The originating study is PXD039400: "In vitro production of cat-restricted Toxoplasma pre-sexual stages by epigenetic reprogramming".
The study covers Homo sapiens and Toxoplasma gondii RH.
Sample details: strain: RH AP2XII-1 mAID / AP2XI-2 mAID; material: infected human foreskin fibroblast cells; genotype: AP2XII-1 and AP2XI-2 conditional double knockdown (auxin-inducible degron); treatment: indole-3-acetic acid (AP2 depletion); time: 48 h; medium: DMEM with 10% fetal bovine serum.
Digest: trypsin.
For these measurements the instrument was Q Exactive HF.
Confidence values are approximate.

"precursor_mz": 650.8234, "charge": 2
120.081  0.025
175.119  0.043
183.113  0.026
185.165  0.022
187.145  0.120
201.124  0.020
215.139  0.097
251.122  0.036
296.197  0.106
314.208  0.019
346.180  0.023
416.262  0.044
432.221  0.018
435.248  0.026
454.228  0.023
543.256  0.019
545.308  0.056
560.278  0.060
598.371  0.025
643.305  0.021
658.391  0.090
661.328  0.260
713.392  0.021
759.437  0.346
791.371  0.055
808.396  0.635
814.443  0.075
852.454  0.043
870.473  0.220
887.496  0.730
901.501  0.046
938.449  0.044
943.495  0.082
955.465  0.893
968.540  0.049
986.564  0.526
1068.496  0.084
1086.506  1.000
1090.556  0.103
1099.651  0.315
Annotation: y1 +R (175.119); y3 +QE (432.221); y4 +Q (560.278); y5 +T (661.328); y6 +F (808.396); y7 +F (955.465); y8 +M (1086.506); b2 +TL (215.139); b3 +M (346.180); y4-NH3 (543.256); y6-NH3 (791.371); y8-H2O (1068.496); a2 (187.145); imm. F (120.081)
ID: TLMFFTQQER
Confidence in the match: 99%
Close rivals: none in contention
Modified residues: none
Calculated monoisotopic mass: 1299.6282 Da
Matched intensity: 52%
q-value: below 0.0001
Neutral mass: 1299.632 Da
Order not fixed by the main ion series: T1-L2, Q8-E9